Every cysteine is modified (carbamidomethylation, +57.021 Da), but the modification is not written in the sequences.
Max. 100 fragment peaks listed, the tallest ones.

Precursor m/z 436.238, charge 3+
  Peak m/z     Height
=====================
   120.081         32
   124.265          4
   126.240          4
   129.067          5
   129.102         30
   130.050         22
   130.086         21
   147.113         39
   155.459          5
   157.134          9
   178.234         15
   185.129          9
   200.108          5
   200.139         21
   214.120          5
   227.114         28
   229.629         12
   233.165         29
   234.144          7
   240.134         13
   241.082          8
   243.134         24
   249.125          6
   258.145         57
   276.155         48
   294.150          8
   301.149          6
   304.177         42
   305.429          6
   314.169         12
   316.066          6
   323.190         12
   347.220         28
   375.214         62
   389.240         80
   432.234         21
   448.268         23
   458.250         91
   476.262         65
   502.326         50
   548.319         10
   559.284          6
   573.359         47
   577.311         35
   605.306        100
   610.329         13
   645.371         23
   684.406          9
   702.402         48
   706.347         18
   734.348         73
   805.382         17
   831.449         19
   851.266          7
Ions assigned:
147.113: y1 +K
276.155: y2 +E
389.240: y3 +L
502.326: y4 +L
573.359: y5 +A
702.402: y6 +E
831.449: y7 +E
304.177: b2 +RF
375.214: b3 +A
476.262: b4 +T
605.306: b5 +E
734.348: b6 +E
805.382: b7 +A
129.102: y1-H2O
130.086: y1-NH3
258.145: y2-H2O
458.250: b4-H2O
229.629: b4-H2O++
294.150: b5-H2O++
347.220: a3
448.268: a4
577.311: a5
157.134: internal AL-CO
185.129: internal AL
243.134: internal LE
314.169: internal EAL
120.081: immonium F
Call: RFATEEALLEK
Reliability: 99%
Formula: C58H95N15O19; Theoretical neutral mass: 1305.6929 Da; Matched intensity: 78%; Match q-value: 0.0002; Observed mass: 1305.692 Da; Residues the ladder does not order: R1-F2

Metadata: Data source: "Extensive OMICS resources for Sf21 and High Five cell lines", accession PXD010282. Organisms in this study: Spodoptera frugiperda and Trichoplusia ni. The sample: strain: High Five; material: cells; extract: tryptic peptides, high pH reversed-phase prefractionated; method: MaxQuant Andromeda peak list, HCD FTMS. The digesting enzyme was trypsin. The peak lists were processed by MaxQuant, which moves fragments of known charge to their 1+ m/z.